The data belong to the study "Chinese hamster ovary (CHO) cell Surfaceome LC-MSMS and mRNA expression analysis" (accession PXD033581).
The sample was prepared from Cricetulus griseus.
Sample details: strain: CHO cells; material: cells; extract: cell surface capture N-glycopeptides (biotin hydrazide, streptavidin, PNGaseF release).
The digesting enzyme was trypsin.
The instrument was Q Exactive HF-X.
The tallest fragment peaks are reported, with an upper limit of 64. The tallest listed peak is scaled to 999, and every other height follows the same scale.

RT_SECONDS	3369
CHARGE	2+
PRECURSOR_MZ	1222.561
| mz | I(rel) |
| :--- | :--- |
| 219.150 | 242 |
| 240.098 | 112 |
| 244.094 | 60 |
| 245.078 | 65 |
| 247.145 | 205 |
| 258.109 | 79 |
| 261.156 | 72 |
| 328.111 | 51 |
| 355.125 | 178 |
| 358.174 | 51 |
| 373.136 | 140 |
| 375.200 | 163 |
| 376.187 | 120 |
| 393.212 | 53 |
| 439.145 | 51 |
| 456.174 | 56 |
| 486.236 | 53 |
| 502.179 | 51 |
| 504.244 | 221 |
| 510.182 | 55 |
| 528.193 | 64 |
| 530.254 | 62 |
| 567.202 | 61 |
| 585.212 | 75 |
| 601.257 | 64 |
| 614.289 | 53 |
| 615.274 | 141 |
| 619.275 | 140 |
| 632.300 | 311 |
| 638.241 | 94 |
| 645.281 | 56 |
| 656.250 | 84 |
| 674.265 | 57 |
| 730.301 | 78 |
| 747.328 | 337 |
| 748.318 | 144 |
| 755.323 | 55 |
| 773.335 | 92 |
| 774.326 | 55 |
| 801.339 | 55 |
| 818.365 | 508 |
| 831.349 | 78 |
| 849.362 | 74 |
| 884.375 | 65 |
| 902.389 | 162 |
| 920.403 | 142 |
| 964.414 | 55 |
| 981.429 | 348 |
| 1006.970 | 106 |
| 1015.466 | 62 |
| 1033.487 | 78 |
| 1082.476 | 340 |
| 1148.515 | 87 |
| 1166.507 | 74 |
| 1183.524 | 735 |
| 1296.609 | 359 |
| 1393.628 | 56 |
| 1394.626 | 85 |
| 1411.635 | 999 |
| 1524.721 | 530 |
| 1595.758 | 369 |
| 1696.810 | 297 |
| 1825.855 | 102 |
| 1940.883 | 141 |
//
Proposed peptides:
- FVEQN[+0.9840]ETAIN[+0.9840]ITTYADQENNK 0.99
PTMs: deamidation on N5 and deamidation on N10
Calculated mass: 2443.1027 Da
Cleavages seen: 18 of 20
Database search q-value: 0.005
Observed mass: 2443.107 Da
Peak assignments:
261.156  y2
375.200  y3
632.300  y5
747.328  y6
818.365  y7
981.429  y8
1082.476  y9
1183.524  y10
1296.609  y11
1411.635  y12
1524.721  y13
1595.758  y14
1696.810  y15
1825.855  y16
247.145  b2
376.187  b3
504.244  b4
619.275  b5
748.318  b6
849.362  b7
920.403  b8
1033.487  b9
1148.515  b10
1940.883  b17
614.289  y5-H2O
615.274  y5-NH3
801.339  y7-NH3
1166.507  y10-NH3
1393.628  y12-H2O
358.174  b3-H2O
486.236  b4-H2O
601.257  b5-H2O
730.301  b6-H2O
831.349  b7-H2O
902.389  b8-H2O
1015.466  b9-H2O
219.150  a2
240.098  EQ-H2O internal
244.094  QN[+0.9840] internal
245.078  N[+0.9840]E internal
258.109  EQ internal
355.125  EQN[+0.9840]-H2O internal
373.136  EQN[+0.9840] internal
502.179  EQN[+0.9840]E internal
1394.626  y12-H2O isotope